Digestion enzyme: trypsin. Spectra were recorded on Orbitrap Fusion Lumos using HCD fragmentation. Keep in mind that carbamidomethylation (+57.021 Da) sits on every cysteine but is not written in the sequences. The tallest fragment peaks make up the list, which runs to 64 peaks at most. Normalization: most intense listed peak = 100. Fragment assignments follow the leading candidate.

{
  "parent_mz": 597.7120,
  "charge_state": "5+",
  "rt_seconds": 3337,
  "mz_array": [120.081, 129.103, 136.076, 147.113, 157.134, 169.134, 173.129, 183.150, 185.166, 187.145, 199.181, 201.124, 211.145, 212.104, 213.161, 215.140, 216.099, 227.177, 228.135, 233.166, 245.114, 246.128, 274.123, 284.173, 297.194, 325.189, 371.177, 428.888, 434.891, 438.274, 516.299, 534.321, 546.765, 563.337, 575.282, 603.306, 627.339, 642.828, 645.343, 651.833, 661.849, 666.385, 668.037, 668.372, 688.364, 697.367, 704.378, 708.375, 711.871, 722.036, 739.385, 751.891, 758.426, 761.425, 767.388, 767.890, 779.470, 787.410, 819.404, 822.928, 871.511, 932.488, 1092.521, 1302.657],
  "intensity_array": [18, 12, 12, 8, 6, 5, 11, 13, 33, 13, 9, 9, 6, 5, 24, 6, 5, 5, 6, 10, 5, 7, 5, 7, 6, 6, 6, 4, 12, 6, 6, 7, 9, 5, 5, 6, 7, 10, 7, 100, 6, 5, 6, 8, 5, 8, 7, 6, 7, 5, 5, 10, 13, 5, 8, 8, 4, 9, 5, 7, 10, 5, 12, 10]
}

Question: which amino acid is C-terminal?
Lysine, i.e. K.

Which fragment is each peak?
y1-18 at 129.10; Y immonium at 136.08; y1 at 147.11; int. SI-28 at 173.13; int. IP-28 at 183.15; a2 at 185.17; int. LI-28 at 199.18; int. SI at 201.12; int. IP at 211.15; b2 at 213.16; int. NT at 216.10; int. LI at 227.18; int. IN at 228.14; int. LC-28 at 246.13; int. LC at 274.12; y2 at 284.17; int. PLC at 371.18; y10^3+ at 434.89; y8^2+ at 546.77; y9^2+ at 603.31; b11^2+ at 627.34; y10-18^2+ at 642.83; y10^2+ at 651.83; b12-18^2+ at 661.85; b13-18^2+ at 697.37; y5 at 704.38; y11^2+ at 708.38; y12^2+ at 751.89; y13^2+ at 787.41; y6 at 819.40; y14^2+ at 822.93; y7 at 932.49; y8 at 1092.52; y10 at 1302.66

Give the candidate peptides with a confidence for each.
VLINIQHYGNTSAASIPLCLDEYKHK
ID confidence: high

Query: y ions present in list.
y1, y2, y5, y6, y7, y8, y9, y10, y11, y12, y13 and y14.

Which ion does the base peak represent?
The ion y10^2+ accounts for m/z 651.833: the last 10 residues (PLCLDEYKHK), charge 2+.